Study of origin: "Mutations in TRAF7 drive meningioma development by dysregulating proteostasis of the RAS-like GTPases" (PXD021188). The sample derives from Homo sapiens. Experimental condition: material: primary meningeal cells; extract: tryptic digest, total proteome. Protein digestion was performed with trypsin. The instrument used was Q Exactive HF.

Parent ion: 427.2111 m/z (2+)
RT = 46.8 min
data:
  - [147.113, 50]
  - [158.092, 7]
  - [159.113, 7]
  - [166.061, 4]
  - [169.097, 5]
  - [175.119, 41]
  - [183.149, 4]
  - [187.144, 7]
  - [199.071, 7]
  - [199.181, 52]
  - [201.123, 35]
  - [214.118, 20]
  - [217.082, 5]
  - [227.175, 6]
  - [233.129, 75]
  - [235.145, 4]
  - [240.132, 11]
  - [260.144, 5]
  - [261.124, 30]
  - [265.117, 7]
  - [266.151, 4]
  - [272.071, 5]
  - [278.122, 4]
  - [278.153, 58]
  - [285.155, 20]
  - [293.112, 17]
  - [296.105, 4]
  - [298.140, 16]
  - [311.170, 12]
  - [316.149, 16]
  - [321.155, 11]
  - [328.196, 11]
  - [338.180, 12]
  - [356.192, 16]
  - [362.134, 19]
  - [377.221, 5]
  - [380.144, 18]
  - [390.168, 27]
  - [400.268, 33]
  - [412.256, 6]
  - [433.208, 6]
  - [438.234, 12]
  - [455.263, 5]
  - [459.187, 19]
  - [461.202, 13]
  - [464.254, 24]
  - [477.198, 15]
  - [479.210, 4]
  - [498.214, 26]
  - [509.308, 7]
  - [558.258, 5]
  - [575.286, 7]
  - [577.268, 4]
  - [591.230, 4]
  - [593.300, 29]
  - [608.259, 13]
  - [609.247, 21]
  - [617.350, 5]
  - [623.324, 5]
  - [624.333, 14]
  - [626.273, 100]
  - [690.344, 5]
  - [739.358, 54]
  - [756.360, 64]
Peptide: PYESVMK (high)
Precursor error: +2.9 ppm; Bonds covered: 6 of 6; Precursor neutral mass: 852.408 Da; Order taken from the database: none
Marked peaks: 233.129 a2+, 756.360 y6+, 278.153 y2+, 147.113 y1+, 261.124 b2+, 593.300 y5+, 390.168 b3+, 464.254 y4+, 459.187 b4-H2O+, 362.134 int. YES-H2O, 380.144 int. YES, 298.140 int. ESV-H2O, 316.149 int. ESV, 477.198 b4+, 575.286 y5-H2O+, 558.258 b5-H2O+, 260.144 y2-H2O+, 377.221 y3+